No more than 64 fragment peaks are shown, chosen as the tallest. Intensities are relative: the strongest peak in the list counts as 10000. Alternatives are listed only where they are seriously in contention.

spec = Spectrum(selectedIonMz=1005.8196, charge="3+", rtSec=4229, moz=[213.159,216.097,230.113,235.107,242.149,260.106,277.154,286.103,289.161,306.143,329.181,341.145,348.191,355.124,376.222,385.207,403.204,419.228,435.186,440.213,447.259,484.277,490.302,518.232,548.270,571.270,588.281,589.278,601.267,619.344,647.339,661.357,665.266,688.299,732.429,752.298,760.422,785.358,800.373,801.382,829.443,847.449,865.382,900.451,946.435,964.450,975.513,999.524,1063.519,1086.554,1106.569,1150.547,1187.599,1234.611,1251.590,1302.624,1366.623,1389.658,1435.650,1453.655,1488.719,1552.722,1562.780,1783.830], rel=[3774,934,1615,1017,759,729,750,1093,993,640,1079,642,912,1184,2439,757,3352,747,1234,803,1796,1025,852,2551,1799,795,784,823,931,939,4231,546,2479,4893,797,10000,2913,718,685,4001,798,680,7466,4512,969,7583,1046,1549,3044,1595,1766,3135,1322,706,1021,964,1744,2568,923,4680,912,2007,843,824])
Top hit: VLYAAELSQMQTQVSDTSVVLSM[Oxidation]DNNR
Probability: 99%
PTMs: oxidation on M23
Calculated mass: 3014.4325 Da
Precursor error: +1.5 ppm
Cleavages seen: 21 of 26
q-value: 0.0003
Source protein: KRT4 protein (KRT4, A4IFP2)
Protein positions: 284-310
Protein's organism: Bos taurus
Order not shown by the fragments: V1-L2, A5-E6, M10-Q11, T12-Q13, N26-R27
Peaks accounted for:
213.159: b2
216.097: internal-SQ
230.113: internal-QT
235.107: internal-YA
260.106: internal-QM
277.154: internal-LY
289.161: y2
306.143: internal-YAA
329.181: internal-LSQ
348.191: internal-LYA
376.222: b3
385.207: internal-AAEL
403.204: y3
419.228: internal-LYAA
435.186: internal-YAAE
447.259: b4
518.232: y4
601.267: y5-CH4SO
619.344: a6
647.339: b6
665.266: y5
688.299: y6-CH4SO
732.429: a7
752.298: y6
760.422: b7
801.382: y7-CH4SO
829.443: b8-H2O
847.449: b8
865.382: y7
900.451: y8-CH4SO
946.435: y8-H2O
964.450: y8
975.513: b9
999.524: y9-CH4SO
1063.519: y9
1086.554: y10-CH4SO
1150.547: y10
1187.599: y11-CH4SO
1234.611: b11
1251.590: y11
1302.624: y12-CH4SO
1366.623: y12
1389.658: y13-CH4SO
1435.650: y13-H2O
1453.655: y13
1488.719: y14-CH4SO
1552.722: y14
1562.780: b14

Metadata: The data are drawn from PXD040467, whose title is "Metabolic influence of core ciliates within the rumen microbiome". Source organism: Bos taurus. For digestion, trypsin was used. Instrument | Q Exactive HF.